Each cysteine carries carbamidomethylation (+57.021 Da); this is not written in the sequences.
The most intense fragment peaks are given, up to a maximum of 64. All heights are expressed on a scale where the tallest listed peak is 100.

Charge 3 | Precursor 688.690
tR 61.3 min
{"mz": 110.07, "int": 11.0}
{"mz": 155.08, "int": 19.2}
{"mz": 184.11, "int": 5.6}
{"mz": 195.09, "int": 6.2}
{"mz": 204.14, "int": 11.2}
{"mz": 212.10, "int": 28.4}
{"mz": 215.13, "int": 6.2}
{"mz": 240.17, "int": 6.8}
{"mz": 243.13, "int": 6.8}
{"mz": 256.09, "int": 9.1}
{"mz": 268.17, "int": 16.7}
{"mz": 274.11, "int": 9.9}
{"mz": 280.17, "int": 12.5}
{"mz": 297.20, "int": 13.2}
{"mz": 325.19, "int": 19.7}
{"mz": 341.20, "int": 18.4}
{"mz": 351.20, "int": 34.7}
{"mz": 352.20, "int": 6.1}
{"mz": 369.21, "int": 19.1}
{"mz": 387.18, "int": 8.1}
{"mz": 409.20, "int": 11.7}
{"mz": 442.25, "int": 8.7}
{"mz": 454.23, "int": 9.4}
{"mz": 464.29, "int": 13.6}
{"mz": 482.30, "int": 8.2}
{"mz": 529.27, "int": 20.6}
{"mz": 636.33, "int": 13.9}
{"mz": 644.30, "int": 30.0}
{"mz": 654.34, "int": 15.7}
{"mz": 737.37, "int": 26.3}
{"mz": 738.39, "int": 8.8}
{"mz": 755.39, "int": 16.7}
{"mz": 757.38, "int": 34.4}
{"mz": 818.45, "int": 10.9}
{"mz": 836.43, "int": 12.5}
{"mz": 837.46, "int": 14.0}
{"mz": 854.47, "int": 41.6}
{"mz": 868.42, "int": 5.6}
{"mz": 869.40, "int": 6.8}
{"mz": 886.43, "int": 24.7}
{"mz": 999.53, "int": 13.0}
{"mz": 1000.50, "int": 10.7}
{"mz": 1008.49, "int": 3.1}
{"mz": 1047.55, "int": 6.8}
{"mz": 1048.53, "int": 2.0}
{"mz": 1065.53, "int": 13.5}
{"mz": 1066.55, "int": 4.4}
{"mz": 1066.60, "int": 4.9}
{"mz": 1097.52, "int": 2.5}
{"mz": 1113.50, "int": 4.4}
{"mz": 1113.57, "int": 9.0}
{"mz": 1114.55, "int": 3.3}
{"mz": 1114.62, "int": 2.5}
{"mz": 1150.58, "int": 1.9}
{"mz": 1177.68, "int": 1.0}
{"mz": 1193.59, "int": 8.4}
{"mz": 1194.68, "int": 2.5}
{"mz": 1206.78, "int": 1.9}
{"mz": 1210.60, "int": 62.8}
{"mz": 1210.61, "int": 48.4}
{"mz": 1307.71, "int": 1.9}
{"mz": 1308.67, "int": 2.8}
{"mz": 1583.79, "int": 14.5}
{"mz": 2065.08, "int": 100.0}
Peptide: PGLTIGDTVPNLELDSTHGK (prob. 99%)
Modified residues: none; Molecular formula: C89H146N24O32; Theoretical neutral mass: 2063.0535 Da; Bond coverage: 16 of 19; Precursor neutral mass: 2063.048 Da; Stretches of unproven order: P1-G2, G6-D7, G19-K20
Peak assignments: 204.14 = y2 | 341.20 = y3 | 442.25 = y4 | 529.27 = y5 | 644.30 = y6 | 757.38 = y7 | 886.43 = y8 | 999.53 = y9 | 1113.57 = y10 | 1210.61 = y11 | 155.08 = b2 | 268.17 = b3 | 369.21 = b4 | 482.30 = b5 | 654.34 = b7 | 755.39 = b8 | 854.47 = b9 | 1307.71 = b13 | 868.42 = y8-H2O | 869.40 = y8-NH3 | 1193.59 = y11-NH3 | 351.20 = b4-H2O | 464.29 = b5-H2O | 636.33 = b7-H2O | 737.37 = b8-H2O | 1047.55 = b11-H2O | 1048.53 = b11-NH3 | 240.17 = a3 | 195.09 = internal HG | 212.10 = internal PN | 325.19 = internal PNL | 110.07 = imm H

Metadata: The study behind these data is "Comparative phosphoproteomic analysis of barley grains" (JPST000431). The study asks how abscisic acid signalling through protein phosphorylation changes during after-ripening, when barley seed dormancy is lost. Phosphoproteomes of embryos from barley grains were compared. Experimental condition: organism: Hordeum vulgare; material: seed embryo; extract: phosphopeptide enrichment (HAMMOC). The sample was digested using trypsin. Mass spectrometer: TripleTOF 5600.